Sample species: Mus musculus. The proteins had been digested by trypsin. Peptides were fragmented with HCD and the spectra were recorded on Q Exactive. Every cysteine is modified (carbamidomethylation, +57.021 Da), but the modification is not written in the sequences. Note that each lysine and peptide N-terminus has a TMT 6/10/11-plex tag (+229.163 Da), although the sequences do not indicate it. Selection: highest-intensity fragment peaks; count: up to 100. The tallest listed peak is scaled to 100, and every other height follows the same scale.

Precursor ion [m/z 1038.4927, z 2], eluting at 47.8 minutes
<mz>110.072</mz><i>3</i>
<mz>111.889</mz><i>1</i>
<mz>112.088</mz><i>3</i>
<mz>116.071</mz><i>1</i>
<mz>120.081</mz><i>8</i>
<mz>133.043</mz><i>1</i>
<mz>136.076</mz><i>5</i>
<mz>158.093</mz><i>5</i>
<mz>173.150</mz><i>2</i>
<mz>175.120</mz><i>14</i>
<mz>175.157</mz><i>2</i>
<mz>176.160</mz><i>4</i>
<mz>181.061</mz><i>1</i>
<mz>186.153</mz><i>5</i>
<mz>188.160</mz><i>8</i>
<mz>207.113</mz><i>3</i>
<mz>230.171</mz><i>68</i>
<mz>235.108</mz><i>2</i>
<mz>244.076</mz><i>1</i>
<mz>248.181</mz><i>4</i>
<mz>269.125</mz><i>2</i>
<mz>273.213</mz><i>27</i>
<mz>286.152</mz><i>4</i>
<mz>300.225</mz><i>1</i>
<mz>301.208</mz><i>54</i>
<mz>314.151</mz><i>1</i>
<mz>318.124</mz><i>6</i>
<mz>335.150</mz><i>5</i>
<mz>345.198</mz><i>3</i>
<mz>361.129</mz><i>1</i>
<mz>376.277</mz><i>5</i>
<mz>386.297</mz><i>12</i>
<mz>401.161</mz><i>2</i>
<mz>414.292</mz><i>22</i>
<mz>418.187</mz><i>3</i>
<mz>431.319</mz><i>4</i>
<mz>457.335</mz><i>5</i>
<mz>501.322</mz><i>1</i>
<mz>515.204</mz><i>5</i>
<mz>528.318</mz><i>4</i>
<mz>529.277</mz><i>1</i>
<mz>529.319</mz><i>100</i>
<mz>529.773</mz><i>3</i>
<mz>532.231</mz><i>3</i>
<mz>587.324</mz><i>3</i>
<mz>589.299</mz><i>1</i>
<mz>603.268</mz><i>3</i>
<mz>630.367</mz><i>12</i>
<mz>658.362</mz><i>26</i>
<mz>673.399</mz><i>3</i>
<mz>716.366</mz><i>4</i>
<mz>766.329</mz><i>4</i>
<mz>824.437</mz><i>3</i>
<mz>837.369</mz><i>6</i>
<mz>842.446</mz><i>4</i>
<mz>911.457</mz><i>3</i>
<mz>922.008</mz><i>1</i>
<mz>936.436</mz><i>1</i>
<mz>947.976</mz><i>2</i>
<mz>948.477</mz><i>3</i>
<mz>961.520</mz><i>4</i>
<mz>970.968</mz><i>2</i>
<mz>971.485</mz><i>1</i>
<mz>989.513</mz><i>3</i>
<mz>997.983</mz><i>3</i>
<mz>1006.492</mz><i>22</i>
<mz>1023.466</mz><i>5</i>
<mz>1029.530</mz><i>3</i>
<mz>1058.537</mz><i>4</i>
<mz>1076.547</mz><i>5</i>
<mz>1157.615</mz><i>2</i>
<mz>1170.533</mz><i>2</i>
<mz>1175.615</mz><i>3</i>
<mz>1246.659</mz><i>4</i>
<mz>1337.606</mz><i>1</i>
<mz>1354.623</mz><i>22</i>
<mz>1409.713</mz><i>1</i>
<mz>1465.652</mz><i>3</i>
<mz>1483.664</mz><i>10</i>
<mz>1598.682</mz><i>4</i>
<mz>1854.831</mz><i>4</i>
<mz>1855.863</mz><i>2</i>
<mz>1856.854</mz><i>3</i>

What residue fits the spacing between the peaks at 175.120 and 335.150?
The gap equals 160.030 and corresponds to cysteine (C) with carbamidomethylation, which has a residue mass of 160.031.

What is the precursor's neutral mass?
2074.971 Da, calculated as (m/z − 1.00728) × 2.

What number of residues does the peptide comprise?
Residues: 16.

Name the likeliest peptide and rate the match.
AIDEPSFSVAYANM[+15.9949]CR
Confidence: 99%
Other contenders: -

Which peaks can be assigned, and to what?
175.120 y1; 335.150 y2; 301.208 b1; 414.292 b2; 529.319 b3; 658.362 b4; 842.446 b6; 989.513 b7; 1076.547 b8; 1175.615 b9; 1246.659 b10; 1409.713 b11; 158.093 y1-NH3; 318.124 y2-NH3; 418.187 y3-CH4SO; 532.231 y4-CH4SO; 603.268 y5-CH4SO; 766.329 y6-CH4SO; 837.369 y7-CH4SO; 936.436 y8-CH4SO; 1023.466 y9-CH4SO; 1170.533 y10-CH4SO; 1354.623 y12-CH4SO; 1483.664 y13-CH4SO; 1598.682 y14-CH4SO; 824.437 b6-H2O; 1058.537 b8-H2O; 1157.615 b9-H2O; 273.213 a1; 386.297 a2; 501.322 a3; 630.367 a4; 961.520 a7; 1006.492 precursor-CH4SO^2+; 207.113 internal SF-CO; 235.108 internal SF; 589.299 internal PSFSVA; 112.088 R-NH3 immonium; 120.081 F immonium; 133.043 C(cam) immonium; 136.076 Y immonium; 230.171 tag ion

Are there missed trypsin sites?
The peptide contains none.

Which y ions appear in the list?
y1 and y2.

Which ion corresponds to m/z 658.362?
The identity of the m/z 658.362 peak is b4: the first 4 residues (AIDE), charge 1+.

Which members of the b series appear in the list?
b1, b2, b3, b4, b6, b7, b8, b9, b10 and b11.